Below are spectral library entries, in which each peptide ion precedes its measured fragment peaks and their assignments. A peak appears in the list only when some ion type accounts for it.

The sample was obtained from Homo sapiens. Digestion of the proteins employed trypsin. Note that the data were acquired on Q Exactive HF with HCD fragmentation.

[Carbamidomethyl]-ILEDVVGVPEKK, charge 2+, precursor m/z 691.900
102.056 10.4 = imm(E)
129.102 28.9 = y1-H2O
130.086 9.5 = y1-NH3
143.118 100.0 = a1
147.113 10.0 = y1
199.107 10.5 = int(PE-CO)
227.102 16.6 = int(PE)
256.202 62.0 = a2
275.208 14.1 = y2
284.197 16.5 = b2
355.197 16.4 = int(PEK)
501.303 55.8 = y4
528.268 22.1 = b4
657.393 14.1 = y6
756.461 9.1 = y7
1099.600 20.7 = y10
1212.681 9.0 = y11
Confidence: 85%